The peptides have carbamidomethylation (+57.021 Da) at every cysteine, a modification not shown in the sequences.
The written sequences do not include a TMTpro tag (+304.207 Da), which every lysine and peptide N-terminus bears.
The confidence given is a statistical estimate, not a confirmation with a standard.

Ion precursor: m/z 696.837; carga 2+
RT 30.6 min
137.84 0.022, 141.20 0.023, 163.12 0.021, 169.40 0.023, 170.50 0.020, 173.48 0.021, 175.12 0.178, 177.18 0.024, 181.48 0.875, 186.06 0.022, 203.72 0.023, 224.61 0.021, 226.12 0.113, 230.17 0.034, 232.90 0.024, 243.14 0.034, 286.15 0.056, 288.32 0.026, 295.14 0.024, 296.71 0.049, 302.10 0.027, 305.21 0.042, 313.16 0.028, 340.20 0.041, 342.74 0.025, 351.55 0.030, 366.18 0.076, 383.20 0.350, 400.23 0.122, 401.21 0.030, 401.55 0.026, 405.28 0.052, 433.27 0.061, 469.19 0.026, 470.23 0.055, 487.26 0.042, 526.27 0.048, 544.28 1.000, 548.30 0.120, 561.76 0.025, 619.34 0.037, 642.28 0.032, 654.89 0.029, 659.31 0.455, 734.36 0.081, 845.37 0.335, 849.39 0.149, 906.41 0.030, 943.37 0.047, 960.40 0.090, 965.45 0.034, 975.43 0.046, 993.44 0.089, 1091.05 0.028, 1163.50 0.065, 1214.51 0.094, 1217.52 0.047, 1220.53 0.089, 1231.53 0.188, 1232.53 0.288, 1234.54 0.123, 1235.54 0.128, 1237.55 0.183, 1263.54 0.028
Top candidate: QDADDGSPQR
Posterior probability: 0.99
Close rivals: none found
Elemental formula: C49[13C]7H90N16[15N]2O23
Cleavages seen: 8 of 9
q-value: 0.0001
Protein: Coiled-coil domain-containing protein 86 (Ccdc86, Q9JJ89)
Measured neutral mass: 1391.659 Da
Residues the ladder does not order: P8-Q9
Interpreted peaks:
y1 175.12
internal PQ 226.12
y2-NH3 286.15
internal DAD 302.10
cleaved tag 305.21
y3-NH3 383.20
y3 400.23
a1 405.28
b1 433.27
y4-NH3 470.23
y4 487.26
y5-H2O 526.27
y5 544.28
b2 548.30
b3 619.34
y6-NH3 642.28
y6 659.31
b4 734.36
y8 845.37
b5 849.39
b6 906.41
y9-NH3 943.37
y9 960.40
a7 965.45
b7-H2O 975.43
b7 993.44

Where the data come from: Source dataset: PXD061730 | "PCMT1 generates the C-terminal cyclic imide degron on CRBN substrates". The study's record names Homo sapiens and Mus musculus. Recorded for this sample: run type: fraction series; material: hippocampus; tmt channels: wild type and Crbn knockout mice (4 each); fraction: 7. Digest: trypsin. Data were collected with HCD fragmentation on Orbitrap Eclipse.